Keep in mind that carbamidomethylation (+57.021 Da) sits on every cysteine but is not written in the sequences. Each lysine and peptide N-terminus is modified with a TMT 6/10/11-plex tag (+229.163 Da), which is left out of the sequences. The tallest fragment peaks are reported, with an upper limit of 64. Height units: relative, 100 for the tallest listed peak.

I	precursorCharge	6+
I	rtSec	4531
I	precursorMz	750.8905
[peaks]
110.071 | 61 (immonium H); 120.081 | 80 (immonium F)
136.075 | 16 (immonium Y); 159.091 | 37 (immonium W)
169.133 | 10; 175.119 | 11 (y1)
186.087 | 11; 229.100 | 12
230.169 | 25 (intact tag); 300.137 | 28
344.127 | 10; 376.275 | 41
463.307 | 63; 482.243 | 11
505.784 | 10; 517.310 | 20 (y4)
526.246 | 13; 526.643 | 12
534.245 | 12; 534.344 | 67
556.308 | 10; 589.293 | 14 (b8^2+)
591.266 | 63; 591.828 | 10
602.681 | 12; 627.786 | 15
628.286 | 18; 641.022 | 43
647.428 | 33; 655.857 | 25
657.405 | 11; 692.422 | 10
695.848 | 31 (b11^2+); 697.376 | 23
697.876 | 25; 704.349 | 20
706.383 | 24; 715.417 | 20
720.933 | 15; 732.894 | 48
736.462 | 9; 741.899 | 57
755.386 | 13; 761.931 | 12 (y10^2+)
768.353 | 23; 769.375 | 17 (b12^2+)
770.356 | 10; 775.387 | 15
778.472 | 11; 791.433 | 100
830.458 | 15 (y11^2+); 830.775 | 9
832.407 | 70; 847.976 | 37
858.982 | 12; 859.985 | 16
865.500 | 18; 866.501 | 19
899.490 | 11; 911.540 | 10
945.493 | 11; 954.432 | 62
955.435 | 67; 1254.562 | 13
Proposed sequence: FRQDSNEAVGGFFSQIGQLYMVHHLWAYKDLQTR (confidence 60%); alternatively none of these (confidence 40%)
Measured neutral mass: 4499.299 Da

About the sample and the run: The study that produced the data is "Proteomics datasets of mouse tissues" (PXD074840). Organism(s): Mus musculus. Tissue lysis in RIPA, acetone precipitation, trypsin digestion, TMT11plex labelling, ZIC-HILIC glycopeptide enrichment; Vanquish Neo nanoLC, Orbitrap Exploris 240, DDA stepped HCD. The sample: strain: C57BL/6N; sex: male and female mixed in TMT set. Cleavage enzyme: trypsin. The spectra come from Orbitrap Exploris 240, and fragmentation was by HCD.